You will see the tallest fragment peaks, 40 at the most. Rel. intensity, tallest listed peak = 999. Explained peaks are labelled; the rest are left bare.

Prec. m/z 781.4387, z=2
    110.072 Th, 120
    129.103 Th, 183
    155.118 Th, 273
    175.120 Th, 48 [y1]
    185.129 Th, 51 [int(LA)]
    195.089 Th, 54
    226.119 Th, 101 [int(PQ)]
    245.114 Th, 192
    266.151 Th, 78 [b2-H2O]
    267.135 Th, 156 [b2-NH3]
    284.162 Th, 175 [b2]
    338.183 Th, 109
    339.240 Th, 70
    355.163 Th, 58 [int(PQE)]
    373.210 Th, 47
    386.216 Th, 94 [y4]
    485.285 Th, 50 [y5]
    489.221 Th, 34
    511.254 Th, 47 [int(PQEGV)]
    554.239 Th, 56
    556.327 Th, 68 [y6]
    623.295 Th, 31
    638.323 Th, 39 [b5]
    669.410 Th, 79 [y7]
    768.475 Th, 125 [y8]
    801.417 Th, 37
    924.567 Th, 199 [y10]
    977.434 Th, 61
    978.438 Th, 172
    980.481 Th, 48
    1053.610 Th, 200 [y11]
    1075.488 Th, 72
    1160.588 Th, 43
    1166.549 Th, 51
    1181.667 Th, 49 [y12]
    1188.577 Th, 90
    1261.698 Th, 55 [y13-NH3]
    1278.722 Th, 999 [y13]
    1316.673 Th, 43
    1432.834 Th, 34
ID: (+26)-EKPQEGVVLAVGPGR
Estimated confidence: 85%
Calculated mass: 1560.8624 Da
Bond coverage: 10 of 14
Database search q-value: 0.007
Residues whose order the peaks leave open: E1-K2, G6-V7, G12-G14

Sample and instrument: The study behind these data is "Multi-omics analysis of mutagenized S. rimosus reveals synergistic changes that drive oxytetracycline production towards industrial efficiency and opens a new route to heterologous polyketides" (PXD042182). The biological source of the sample is Streptomyces rimosus subsp. rimosus. Experimental condition: material: cells. Protease for the digest: trypsin. The experiment used Q Exactive HF as its mass spectrometer. These are deconvoluted peaks, so an ion of higher charge, the precursor included, can appear at its 1+ m/z.